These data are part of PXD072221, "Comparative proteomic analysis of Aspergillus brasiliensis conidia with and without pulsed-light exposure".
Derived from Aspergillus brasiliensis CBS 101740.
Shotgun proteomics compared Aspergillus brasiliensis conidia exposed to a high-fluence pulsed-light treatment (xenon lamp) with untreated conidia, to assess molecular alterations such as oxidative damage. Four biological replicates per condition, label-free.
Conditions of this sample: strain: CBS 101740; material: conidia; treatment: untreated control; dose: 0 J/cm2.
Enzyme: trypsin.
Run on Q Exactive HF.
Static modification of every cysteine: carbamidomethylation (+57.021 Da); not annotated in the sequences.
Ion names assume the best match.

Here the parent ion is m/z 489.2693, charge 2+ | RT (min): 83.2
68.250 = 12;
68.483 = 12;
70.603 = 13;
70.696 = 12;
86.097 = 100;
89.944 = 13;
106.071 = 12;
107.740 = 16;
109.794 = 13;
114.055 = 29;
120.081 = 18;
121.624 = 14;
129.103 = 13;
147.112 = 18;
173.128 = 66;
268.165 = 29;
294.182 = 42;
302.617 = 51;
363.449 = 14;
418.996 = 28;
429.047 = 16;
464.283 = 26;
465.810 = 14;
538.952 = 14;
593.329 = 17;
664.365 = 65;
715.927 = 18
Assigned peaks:
147.112: y1
294.182: y2
464.283: y4
593.329: y5
664.365: y6
114.055: b1
129.103: y1-H2O
86.097: imm(L/I)
120.081: imm(F)
Proposed sequence: [+42.0106]-ASIAEGLFK (secure)
Calculated mass: 976.5229 Da | Share of listed intensity explained: 47% | Bond coverage: 6 of 8 | Protein match: Pre-mRNA-processing protein 45 (ASPBRDRAFT_157288, A0A1L9UCL8) | Residues: 2-10 | Species: Aspergillus brasiliensis | Observed mass: 976.524 Da | Stretches of unproven order: S2-I3, G6-L7